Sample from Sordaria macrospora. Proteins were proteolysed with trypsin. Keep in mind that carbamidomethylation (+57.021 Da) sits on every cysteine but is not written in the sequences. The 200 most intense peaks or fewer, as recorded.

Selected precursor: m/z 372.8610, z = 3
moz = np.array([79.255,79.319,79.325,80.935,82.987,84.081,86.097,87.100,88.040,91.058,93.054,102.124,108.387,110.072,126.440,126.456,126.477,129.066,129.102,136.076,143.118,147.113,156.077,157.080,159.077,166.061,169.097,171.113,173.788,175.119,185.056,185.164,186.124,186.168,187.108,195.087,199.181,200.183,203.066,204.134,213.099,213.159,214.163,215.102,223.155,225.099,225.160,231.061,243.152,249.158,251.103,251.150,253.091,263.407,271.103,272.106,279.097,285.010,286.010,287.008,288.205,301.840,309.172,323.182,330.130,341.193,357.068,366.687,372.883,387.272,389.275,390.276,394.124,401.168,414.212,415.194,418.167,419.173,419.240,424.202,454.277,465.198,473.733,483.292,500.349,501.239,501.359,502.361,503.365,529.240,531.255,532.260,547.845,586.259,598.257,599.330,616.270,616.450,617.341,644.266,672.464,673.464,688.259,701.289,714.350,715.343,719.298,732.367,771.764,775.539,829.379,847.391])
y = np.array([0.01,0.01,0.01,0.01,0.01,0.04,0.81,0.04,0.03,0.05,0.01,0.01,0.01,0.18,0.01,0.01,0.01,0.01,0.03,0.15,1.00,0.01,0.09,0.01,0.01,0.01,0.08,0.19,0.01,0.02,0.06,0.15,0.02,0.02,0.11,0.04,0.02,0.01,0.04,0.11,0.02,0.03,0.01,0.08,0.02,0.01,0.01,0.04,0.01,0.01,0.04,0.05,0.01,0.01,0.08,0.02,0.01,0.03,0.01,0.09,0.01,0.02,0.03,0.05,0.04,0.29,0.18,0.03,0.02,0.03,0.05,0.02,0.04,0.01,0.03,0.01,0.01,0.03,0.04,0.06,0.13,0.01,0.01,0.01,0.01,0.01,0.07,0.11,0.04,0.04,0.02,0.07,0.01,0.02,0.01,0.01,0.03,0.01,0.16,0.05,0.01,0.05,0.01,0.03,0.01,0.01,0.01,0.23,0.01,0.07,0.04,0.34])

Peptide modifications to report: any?
No modifications to list.

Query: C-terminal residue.
Lysine, symbol K.

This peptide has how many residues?
Residue count: 10.

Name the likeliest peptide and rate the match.
GLVDDYLHGK
ID confidence: confident, 99%

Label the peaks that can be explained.
147.113 = y(1), 204.134 = y(2), 341.193 = y(3), 454.277 = y(4), 617.341 = y(5), 309.172 = y(5)^2, 732.367 = y(6), 366.687 = y(6)^2, 847.391 = y(7), 424.202 = y(7)^2, 473.733 = y(8)^2, 171.113 = b(2), 129.102 = y(1)-H2O, 186.124 = y(2)-H2O, 187.108 = y(2)-NH3, 323.182 = y(3)-H2O, 714.350 = y(6)-H2O, 715.343 = y(6)-NH3, 829.379 = y(7)-H2O, 415.194 = y(7)-H2O^2, 143.118 = a(2), 185.164 = int. LV-CO, 195.087 = int. HG, 203.066 = int. DD-CO, 213.159 = int. LV, 215.102 = int. VD, 223.155 = int. LH-CO, 231.061 = int. DD, 251.103 = int. DY-CO, 251.150 = int. LH, 279.097 = int. DY, 330.130 = int. VDD, 394.124 = int. DDY, 414.212 = int. YLH, 529.240 = int. DYLH, 84.081 = imm. K-NH3, 86.097 = imm. L/I, 88.040 = imm. D, 110.072 = imm. H, 136.076 = imm. Y, 87.100 = imm. L/I iso1, 186.168 = int. LV-CO iso1, 214.163 = int. LV iso1